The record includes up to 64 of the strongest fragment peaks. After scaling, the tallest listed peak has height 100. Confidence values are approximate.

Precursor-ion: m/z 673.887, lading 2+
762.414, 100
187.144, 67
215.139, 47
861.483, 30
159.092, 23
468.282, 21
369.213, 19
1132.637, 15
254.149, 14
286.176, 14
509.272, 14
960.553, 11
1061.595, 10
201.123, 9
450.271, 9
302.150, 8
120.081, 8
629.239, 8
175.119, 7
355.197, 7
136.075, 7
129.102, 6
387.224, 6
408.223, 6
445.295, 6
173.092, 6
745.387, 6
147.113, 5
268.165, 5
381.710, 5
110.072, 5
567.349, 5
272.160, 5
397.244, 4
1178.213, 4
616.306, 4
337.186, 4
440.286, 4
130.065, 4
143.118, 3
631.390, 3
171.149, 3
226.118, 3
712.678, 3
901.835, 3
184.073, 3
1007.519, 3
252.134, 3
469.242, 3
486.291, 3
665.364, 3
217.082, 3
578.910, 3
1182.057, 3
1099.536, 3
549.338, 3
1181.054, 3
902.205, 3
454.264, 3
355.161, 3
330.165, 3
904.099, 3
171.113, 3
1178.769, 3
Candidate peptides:
* TLATVVPGVTNFK: almost certain, 99%
Modified residues: none
Calculated monoisotopic mass: 1345.7606 Da
Backbone bonds with an ion: 9 of 12
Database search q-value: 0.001
From protein: 60s ribosomal protein l31 (A0A0F7SMD5)
Residues: 162-174
Measured neutral mass: 1345.759 Da
Order not fixed by the main ion series: T1-L2, G8-V9, N11-F12
Matched peaks: 120.081: imm. F, 129.102: y1-H2O, 147.113: y1, 173.092: AT internal, 187.144: a2, 201.123: TV internal, 215.139: b2, 254.149: VPG internal, 268.165: b3-H2O, 272.160: ATV internal, 286.176: b3, 355.197: PGVT internal, 369.213: b4-H2O, 381.710: y7++, 387.224: b4, 397.244: TVVP internal, 408.223: y3, 468.282: b5-H2O, 469.242: PGVTN internal, 486.291: b5, 509.272: y4, 567.349: b6-H2O, 616.306: PGVTNF internal, 665.364: y6, 745.387: y7-NH3, 762.414: y7, 861.483: y8, 960.553: y9, 1061.595: y10, 1132.637: y11

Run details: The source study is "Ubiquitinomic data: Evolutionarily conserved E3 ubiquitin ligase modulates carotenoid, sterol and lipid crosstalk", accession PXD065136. The sample was obtained from Phaffia rhodozyma. Digested with trypsin. Tandem mass spectra were obtained on Q Exactive HF-X by means of HCD fragmentation.